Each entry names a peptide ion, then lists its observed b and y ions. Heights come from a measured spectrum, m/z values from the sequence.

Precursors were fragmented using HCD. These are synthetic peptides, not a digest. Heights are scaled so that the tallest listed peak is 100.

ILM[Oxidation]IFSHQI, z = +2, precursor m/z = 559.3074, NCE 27
132.102=1 <y1>
227.175=47 <b2>
260.160=7 <y2>
374.211=47 <b3>
397.219=17 <y3>
429.731=1 <b7++>
446.223=27 <y7++>
484.251=25 <y4>
487.295=5 <b4>
493.760=4 <b8++>
502.765=29 <y8++>
631.320=54 <y5>
634.363=2 <b5>
744.404=68 <y6>
858.454=3 <b7>
891.439=100 <y7>
986.513=3 <b8>
1004.523=21 <y8>

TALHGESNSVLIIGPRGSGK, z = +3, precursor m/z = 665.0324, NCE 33
147.113=7 <y1>
173.092=9 <b2>
204.134=1 <y2>
286.176=1 <b3>
301.174=1 <y6++>
329.685=6 <y7++>
348.188=3 <y4>
386.227=15 <y8++>
405.691=3 <b8++>
423.235=9 <b4>
442.769=9 <y9++>
449.207=17 <b9++>
480.257=3 <b5>
498.741=8 <b10++>
499.311=11 <y10++>
555.283=6 <b11++>
601.342=25 <y6>
609.299=7 <b6>
658.363=98 <y7>
692.899=1 <y14++>
696.331=5 <b7>
757.420=3 <y15++>
771.447=100 <y8>
785.931=12 <y16++>
810.374=10 <b8>
854.460=15 <y17++>
884.531=58 <y9>
897.406=40 <b9>
911.003=1 <y18++>
996.474=34 <b10>
1096.684=3 <y11>
1109.559=38 <b11>
1222.643=8 <b12>

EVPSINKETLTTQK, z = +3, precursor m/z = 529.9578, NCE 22
229.118=19 <b2>
477.267=7 <y4>
531.793=7 <y9++>
588.335=4 <y10++>
590.351=4 <y5>
631.851=7 <y11++>
680.378=100 <y12++>
691.398=2 <y6>

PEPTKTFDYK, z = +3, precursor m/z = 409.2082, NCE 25
147.113=19 <y1>
227.103=66 <b2>
277.153=2 <b5++>
286.639=2 <y4++>
310.176=100 <y2>
324.155=1 <b3>
327.676=3 <b6++>
337.163=5 <y5++>
401.211=3 <y6++>
425.203=16 <y3>
451.735=4 <y7++>
458.724=24 <b8++>
500.261=98 <y8++>
553.298=5 <b5>
564.782=3 <y9++>
572.271=21 <y4>
673.319=23 <y5>
801.414=10 <y6>
902.462=9 <y7>

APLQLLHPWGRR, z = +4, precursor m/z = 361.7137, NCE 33
169.097=5 <b2>
175.119=27 <y1>
224.463=3 <y5+++>
270.149=5 <y6+++>
287.664=8 <y4++>
336.190=100 <y5++>
388.242=7 <y3>
404.720=26 <y6++>
410.240=1 <b4>
461.262=20 <y7++>
517.804=46 <y8++>
574.321=17 <y4>
581.833=40 <y9++>
638.375=18 <y10++>
671.374=29 <y5>
808.432=3 <y6>

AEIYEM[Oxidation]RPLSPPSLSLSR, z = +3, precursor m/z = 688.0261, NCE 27
175.119=2 <y1>
201.087=47 <b2>
314.171=18 <b3>
375.235=1 <y3>
380.222=4 <y7++>
428.748=66 <y8++>
455.210=3 <b7++>
462.267=3 <y4>
472.264=4 <y9++>
477.234=2 <b4>
560.279=3 <b9++>
575.351=2 <y5>
577.332=1 <y11++>
603.795=6 <b10++>
606.277=1 <b5>
652.321=2 <b11++>
655.383=8 <y12++>
662.383=4 <y6>
728.901=19 <y13++>
759.436=23 <y7>
793.422=46 <y14++>
856.489=22 <y8>
874.954=100 <y15++>
909.413=2 <b7>
931.496=50 <y16++>
943.521=6 <y9>
996.017=2 <y17++>
1119.550=3 <b9>
1153.658=2 <y11>
1206.582=13 <b10>